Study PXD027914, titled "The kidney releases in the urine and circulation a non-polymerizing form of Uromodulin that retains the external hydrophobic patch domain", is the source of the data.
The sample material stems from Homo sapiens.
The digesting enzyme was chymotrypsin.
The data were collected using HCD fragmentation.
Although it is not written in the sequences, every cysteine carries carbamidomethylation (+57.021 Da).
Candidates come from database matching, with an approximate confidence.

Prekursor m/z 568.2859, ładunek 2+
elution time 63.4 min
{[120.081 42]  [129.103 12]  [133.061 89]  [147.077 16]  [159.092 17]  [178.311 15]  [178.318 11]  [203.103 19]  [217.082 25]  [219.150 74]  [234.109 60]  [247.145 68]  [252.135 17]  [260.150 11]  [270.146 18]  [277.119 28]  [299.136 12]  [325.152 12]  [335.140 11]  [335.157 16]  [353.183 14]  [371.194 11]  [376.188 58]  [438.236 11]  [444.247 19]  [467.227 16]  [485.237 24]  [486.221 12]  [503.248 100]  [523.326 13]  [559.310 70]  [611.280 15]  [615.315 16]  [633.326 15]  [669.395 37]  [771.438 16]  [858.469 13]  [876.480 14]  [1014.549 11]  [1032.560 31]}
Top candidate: VFEIGSPATTN
Reliability: 99%
Alternatives: none close
Formula: C50H78N12O18
Calculated mass: 1134.5557 Da
Error: +1.4 ppm
Backbone bonds with an ion: 6 of 10
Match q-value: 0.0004
Protein: Nidogen-1 (NID1, P14543)
Residues: 262-272
Taxon: Homo sapiens
Order taken from the database: V1-F2, I4-S6, P7-A8
Peak labels: immonium F at 120.081; y1+ at 133.061; internal TT at 203.103; y2-NH3+ at 217.082; a2+ at 219.150; y2+ at 234.109; b2+ at 247.145; internal PAT-H2O at 252.135; internal PAT at 270.146; internal FE at 277.119; y3+ at 335.157; internal PATT at 371.194; b3+ at 376.188; y5-H2O+ at 485.237; y5-NH3+ at 486.221; y5+ at 503.248; b6-H2O+ at 615.315; b6+ at 633.326